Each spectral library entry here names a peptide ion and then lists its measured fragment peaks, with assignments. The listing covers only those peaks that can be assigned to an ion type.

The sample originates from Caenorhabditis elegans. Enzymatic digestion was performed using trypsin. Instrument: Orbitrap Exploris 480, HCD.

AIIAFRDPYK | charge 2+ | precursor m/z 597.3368
120.0804(14%) <immonium F>
129.1018(26%) <y_1-H2O>
130.0859(18%) <y_1-NH3>
136.0753(18%) <immonium Y>
147.1121(50%) <y_1>
157.1326(100%) <a_2>
185.1275(48%) <b_2>
233.1275(20%) <internal PY-CO>
261.1222(12%) <internal PY>
310.1744(19%) <y_2>
407.2275(67%) <y_3>
505.2747(35%) <y_8++>
672.4190(9%) <b_6>
787.4417(92%) <b_7>
825.4193(24%) <y_6>
896.4578(83%) <y_7>
1019.5629(14%) <a_9>
1047.5542(15%) <b_9>
Probability correct: 99%

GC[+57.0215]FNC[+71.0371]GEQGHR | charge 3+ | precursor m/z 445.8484
120.0801(100%) <immonium F>
175.1181(53%) <y_1>
218.0585(37%) <b_2>
240.6173(16%) <y_4-NH3++>
369.1970(34%) <y_3>
429.1891(40%) <y_7++>
497.2589(23%) <y_4>
559.7389(28%) <y_9++>
683.3161(55%) <y_6>
857.3676(32%) <y_7>
Probability correct: 90%